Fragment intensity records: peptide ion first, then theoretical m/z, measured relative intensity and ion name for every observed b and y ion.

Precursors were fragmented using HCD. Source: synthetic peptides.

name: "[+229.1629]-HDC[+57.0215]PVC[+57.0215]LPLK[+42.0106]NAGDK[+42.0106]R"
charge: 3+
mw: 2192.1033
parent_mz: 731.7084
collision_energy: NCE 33
mz_array: [175.119, 321.647, 345.224, 367.229, 370.173, 419.708, 436.733, 460.251, 482.256, 493.275, 499.723, 517.273, 541.801, 556.265, 588.310, 598.343, 642.287, 702.353, 739.339, 838.408, 872.458, 985.543, 998.439, 1082.595, 1111.523, 1195.679, 1355.710]
intensity_array: [29, 42, 84, 10, 26, 51, 4, 3, 22, 3, 43, 17, 48, 7, 19, 8, 66, 49, 4, 38, 36, 12, 21, 100, 17, 8, 8]
annotation: ["y1", "b3(2+)", "y2", "b1", "b4(2+)", "b5(2+)", "y7(2+)", "y3", "b2", "y8(2+)", "b6(2+)", "y4", "y9(2+)", "b7(2+)", "y5", "y10(2+)", "b3", "y6", "b4", "b5", "y7", "y8", "b6", "y9", "b7", "y10", "y11"]

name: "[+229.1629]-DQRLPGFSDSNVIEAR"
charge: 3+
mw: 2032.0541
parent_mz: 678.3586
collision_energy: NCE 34
mz_array: [175.119, 246.156, 315.182, 345.197, 371.724, 375.199, 448.761, 473.256, 488.283, 522.295, 565.811, 587.351, 623.325, 646.318, 666.841, 701.394, 723.862, 773.397, 788.426, 829.939, 844.939, 894.460, 903.453, 990.485, 1194.575, 1291.628]
intensity_array: [37, 100, 32, 68, 10, 7, 5, 5, 10, 5, 2, 10, 41, 5, 7, 5, 37, 20, 24, 7, 20, 10, 7, 7, 2, 5]
annotation: ["y1", "y2", "b3(2+)", "b1", "b4(2+)", "y3", "b6(2+)", "b2", "y4", "b7(2+)", "b8(2+)", "y5", "b9(2+)", "y12(2+)", "b10(2+)", "y6", "b11(2+)", "b12(2+)", "y7", "b13(2+)", "y15(2+)", "b14(2+)", "y8", "y9", "y11", "y12"]

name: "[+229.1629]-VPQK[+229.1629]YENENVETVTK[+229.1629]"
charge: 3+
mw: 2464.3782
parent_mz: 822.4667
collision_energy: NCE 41
mz_array: [329.239, 376.276, 456.308, 477.323, 537.839, 554.350, 576.392, 602.361, 659.382, 677.440, 723.903, 780.925, 806.482, 830.459, 894.980, 905.551, 911.608, 945.504, 956.525, 1019.593, 1069.081, 1148.636, 1262.679, 1391.722, 1554.785, 1560.842]
intensity_array: [100, 49, 10, 68, 5, 6, 24, 10, 11, 33, 13, 27, 30, 5, 5, 9, 3, 2, 3, 10, 13, 3, 5, 3, 2, 2]
annotation: ["b1", "y1", "b4(2+)", "y2", "b5(2+)", "b3", "y3", "b6(2+)", "b7(2+)", "y4", "b8(2+)", "b9(2+)", "y5", "b10(2+)", "b11(2+)", "y6", "b4", "b12(2+)", "y12(2+)", "y7", "y14(2+)", "y8", "y9", "y10", "y11", "b9"]

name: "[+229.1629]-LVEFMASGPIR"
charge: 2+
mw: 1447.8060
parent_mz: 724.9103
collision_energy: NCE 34
mz_array: [175.119, 343.254, 385.256, 442.323, 529.309, 571.365, 600.346, 718.434, 731.387, 849.474, 878.455, 920.511, 1007.498, 1064.565, 1106.566, 1274.702]
intensity_array: [59, 100, 6, 39, 7, 35, 9, 23, 10, 14, 17, 13, 24, 12, 26, 4]
annotation: ["y1", "b1", "y3", "b2", "y5", "b3", "y6", "b4", "y7", "b5", "y8", "b6", "y9", "b8", "y10", "b10"]

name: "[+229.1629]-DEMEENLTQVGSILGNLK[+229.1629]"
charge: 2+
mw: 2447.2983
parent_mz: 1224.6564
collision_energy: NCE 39
mz_array: [345.197, 376.276, 474.240, 489.360, 603.403, 605.280, 660.424, 734.323, 773.508, 863.365, 886.592, 973.624, 977.408, 1030.646, 1090.492, 1129.714, 1191.540, 1358.820]
intensity_array: [84, 100, 80, 46, 27, 39, 62, 58, 34, 45, 10, 10, 68, 32, 20, 8, 15, 7]
annotation: ["b1", "y1", "b2", "y2", "y3", "b3", "y4", "b4", "y5", "b5", "y6", "y7", "b6", "y8", "b7", "y9", "b8", "y11"]

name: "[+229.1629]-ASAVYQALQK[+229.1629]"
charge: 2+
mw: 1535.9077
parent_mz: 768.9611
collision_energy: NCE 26
mz_array: [301.207, 376.276, 388.239, 459.276, 490.292, 504.334, 558.345, 617.418, 688.456, 721.408, 816.514, 849.467, 920.504, 979.577, 1033.588, 1078.646, 1149.683, 1161.646, 1236.715]
intensity_array: [50, 68, 31, 60, 1, 61, 100, 45, 56, 50, 47, 53, 51, 87, 42, 33, 20, 32, 44]
annotation: ["b1", "y1", "b2", "b3", "y6(2+)", "y2", "b4", "y3", "y4", "b5", "y5", "b6", "b7", "y6", "b8", "y7", "y8", "b9", "y9"]

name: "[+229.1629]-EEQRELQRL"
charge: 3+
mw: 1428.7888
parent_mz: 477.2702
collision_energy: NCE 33
mz_array: [132.102, 265.176, 288.203, 359.213, 386.711, 407.748, 416.262, 451.232, 471.778, 488.255, 507.775, 529.346, 536.299, 571.804, 616.314, 658.388]
intensity_array: [4, 1, 4, 16, 15, 2, 14, 12, 100, 66, 13, 12, 8, 16, 4, 10]
annotation: ["y1", "y4(2+)", "y2", "b1", "b4(2+)", "y6(2+)", "y3", "b5(2+)", "y7(2+)", "b2", "b6(2+)", "y4", "y8(2+)", "b7(2+)", "b3", "y5"]

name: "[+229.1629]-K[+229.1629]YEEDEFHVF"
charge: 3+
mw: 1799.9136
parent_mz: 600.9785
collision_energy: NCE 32
mz_array: [166.086, 265.155, 402.214, 440.271, 504.792, 562.305, 626.827, 700.361, 768.890, 1123.604, 1252.646, 1399.715]
intensity_array: [2, 3, 1, 1, 2, 18, 59, 100, 10, 1, 3, 4]
annotation: ["y1", "y2", "y3", "b3(2+)", "b4(2+)", "b5(2+)", "b6(2+)", "b7(2+)", "b8(2+)", "b5", "b6", "b7"]

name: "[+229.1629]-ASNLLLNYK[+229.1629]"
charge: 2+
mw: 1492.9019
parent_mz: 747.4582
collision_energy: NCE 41
mz_array: [301.207, 376.276, 388.239, 502.282, 539.339, 615.366, 653.382, 728.450, 766.466, 841.534, 879.550, 955.577, 992.634, 1193.709]
intensity_array: [44, 39, 35, 99, 34, 100, 35, 70, 31, 21, 13, 17, 5, 3]
annotation: ["b1", "y1", "b2", "b3", "y2", "b4", "y3", "b5", "y4", "b6", "y5", "b7", "y6", "y8"]

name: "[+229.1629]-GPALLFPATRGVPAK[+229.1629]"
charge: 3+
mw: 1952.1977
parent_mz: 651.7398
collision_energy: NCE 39
mz_array: [272.686, 287.192, 376.276, 384.244, 428.782, 447.313, 455.282, 479.306, 544.366, 563.351, 568.366, 627.382, 636.885, 643.434, 655.893, 681.450, 693.427, 700.456, 705.427, 749.969, 785.488, 789.472, 828.518, 834.014, 996.608, 1097.656, 1125.694, 1272.763]
intensity_array: [14, 40, 27, 4, 3, 10, 21, 3, 100, 19, 46, 13, 15, 8, 7, 54, 12, 24, 7, 8, 3, 3, 41, 20, 3, 1, 13, 7]
annotation: ["y3(2+)", "b1", "y1", "b2", "y6(2+)", "y2", "b3", "y7(2+)", "y3", "y9(2+)", "b4", "b10(2+)", "y10(2+)", "y4", "b11(2+)", "b5", "y11(2+)", "y5", "b12(2+)", "y12(2+)", "y13(2+)", "b14(2+)", "b6", "y14(2+)", "b8", "b9", "y9", "y10"]

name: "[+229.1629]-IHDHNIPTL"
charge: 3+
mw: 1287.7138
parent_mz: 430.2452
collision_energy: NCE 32
mz_array: [132.102, 233.150, 298.174, 330.202, 343.254, 366.703, 423.725, 480.267, 528.793, 595.340, 732.399, 846.442]
intensity_array: [11, 3, 1, 3, 2, 19, 100, 23, 1, 8, 2, 2]
annotation: ["y1", "y2", "b3(2+)", "y3", "b1", "b4(2+)", "b5(2+)", "b6(2+)", "b7(2+)", "b3", "b4", "b5"]

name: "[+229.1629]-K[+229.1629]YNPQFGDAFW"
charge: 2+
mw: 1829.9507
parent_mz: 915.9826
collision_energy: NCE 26
mz_array: [205.097, 352.166, 538.230, 545.326, 587.428, 618.861, 647.371, 704.885, 740.403, 742.320, 750.491, 813.938, 864.534, 967.431, 1081.474, 1089.646, 1236.714, 1293.736, 1408.763, 1479.800, 1626.868]
intensity_array: [3, 8, 3, 15, 5, 19, 7, 87, 98, 4, 4, 100, 23, 11, 1, 12, 7, 3, 7, 9, 2]
annotation: ["y1", "y2", "y4", "b5(2+)", "b1", "b6(2+)", "b7(2+)", "b8(2+)", "b9(2+)", "y6", "b2", "b10(2+)", "b3", "y8", "y9", "b5", "b6", "b7", "b8", "b9", "b10"]

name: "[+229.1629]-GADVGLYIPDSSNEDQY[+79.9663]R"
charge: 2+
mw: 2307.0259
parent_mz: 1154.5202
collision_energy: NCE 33
mz_array: [175.119, 287.192, 358.229, 418.149, 473.256, 546.207, 572.324, 629.346, 661.234, 742.430, 905.493, 991.352, 1018.577, 1078.384, 1230.657, 1290.463, 1403.547, 1566.611, 1736.716, 1762.833, 1835.785]
intensity_array: [16, 7, 10, 5, 100, 52, 26, 28, 11, 46, 77, 5, 80, 57, 22, 56, 7, 8, 7, 6, 5]
annotation: ["y1", "b1", "b2", "y2", "b3", "y3", "b4", "b5", "y4", "b6", "b7", "y7", "b8", "y8", "b10", "y10", "y11", "y12", "y14", "b15", "y15"]